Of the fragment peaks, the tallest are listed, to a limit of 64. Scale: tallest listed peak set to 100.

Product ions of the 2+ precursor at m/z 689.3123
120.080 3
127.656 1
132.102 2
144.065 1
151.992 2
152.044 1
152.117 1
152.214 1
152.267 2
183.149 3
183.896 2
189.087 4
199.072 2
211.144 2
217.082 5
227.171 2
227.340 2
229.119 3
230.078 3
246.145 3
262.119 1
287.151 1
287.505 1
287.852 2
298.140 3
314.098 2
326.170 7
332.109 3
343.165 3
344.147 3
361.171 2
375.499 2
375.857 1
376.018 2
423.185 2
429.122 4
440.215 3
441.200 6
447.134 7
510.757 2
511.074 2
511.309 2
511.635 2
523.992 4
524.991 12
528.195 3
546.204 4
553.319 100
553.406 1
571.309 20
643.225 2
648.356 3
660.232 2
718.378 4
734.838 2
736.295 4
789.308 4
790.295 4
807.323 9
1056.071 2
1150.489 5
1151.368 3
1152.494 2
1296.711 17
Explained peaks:
132.102: y1 +L
246.145: y2 +N
361.171: y3 +D
571.309: y5 +PI
718.378: y6 +F
217.082: b2 +DT
332.109: b3 +D
447.134: b4 +D
546.204: b5 +V
807.323: b7 +NF
229.119: y2-NH3
343.165: y3-H2O
344.147: y3-NH3
199.072: b2-H2O
314.098: b3-H2O
429.122: b4-H2O
528.195: b5-H2O
643.225: b6-NH3
789.308: b7-H2O
790.295: b7-NH3
189.087: a2
326.170: internal PID
440.215: internal PIDN
120.080: imm F
Likeliest peptide: DTDDVNFPIDNL - high, 99%
Molecular formula: C59H88N14O24
Monoisotopic mass: 1376.6096 Da
Matched intensity: 34%
Bonds covered: 9 of 11
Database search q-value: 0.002
Protein's organism: Homo sapiens
Measured neutral mass: 1376.610 Da
Order not fixed by the main ion series: D1-T2, P8-I9

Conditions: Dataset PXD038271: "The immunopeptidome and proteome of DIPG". The sample was sourced from Homo sapiens. The samples were not digested with a protease.